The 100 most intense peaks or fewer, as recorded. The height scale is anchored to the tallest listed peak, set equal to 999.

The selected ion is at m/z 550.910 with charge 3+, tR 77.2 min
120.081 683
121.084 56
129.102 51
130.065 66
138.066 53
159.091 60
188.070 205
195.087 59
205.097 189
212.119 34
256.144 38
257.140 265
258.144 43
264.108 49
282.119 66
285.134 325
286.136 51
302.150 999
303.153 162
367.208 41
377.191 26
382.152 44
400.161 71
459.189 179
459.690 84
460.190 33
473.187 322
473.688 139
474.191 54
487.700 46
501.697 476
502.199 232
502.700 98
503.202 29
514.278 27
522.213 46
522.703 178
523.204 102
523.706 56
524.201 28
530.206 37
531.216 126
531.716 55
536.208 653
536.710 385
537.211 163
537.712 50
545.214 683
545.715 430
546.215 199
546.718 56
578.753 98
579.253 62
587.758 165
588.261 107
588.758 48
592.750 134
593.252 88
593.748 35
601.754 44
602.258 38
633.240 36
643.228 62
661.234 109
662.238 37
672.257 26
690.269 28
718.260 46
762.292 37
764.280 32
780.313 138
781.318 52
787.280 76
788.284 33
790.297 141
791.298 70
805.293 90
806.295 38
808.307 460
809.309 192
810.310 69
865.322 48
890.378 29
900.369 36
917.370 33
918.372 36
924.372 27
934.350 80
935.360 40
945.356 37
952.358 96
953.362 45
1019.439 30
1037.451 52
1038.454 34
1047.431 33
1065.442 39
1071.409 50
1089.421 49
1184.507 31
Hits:
* M(ox)LSTLSQC(cam)EFSM(ox)GK: 50%
Neutral mass: 1649.708 Da
Assignments: y9^2 = 545.214, imm. F = 120.081, y9-H2O^2 = 536.208, y8^2 = 501.697, y9^2 M+1 = 545.715, y9-H2O^2 M+1 = 536.710, y8^2 M+1 = 502.199, y9^2 M+2 = 546.215, y9-H2O^2 M+2 = 537.211, y10-H2O^2 = 592.750, y8^2 M+2 = 502.700, y10-H2O^2 M+1 = 593.252, y9^2 M+3 = 546.718, imm. F M+1 = 121.084, y9-H2O = 1071.409, y9-H2O^2 M+3 = 537.712, y9 = 1089.421, y10^2 = 601.754, y10^2 M+1 = 602.258, y8^2 M+3 = 503.202

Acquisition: The sample analysed here came from Ovis aries. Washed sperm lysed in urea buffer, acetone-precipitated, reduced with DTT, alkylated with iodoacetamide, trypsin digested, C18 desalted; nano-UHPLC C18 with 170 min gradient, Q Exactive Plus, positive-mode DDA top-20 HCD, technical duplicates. Proteins were cut into peptides with trypsin. The instrument used was Q Exactive Plus.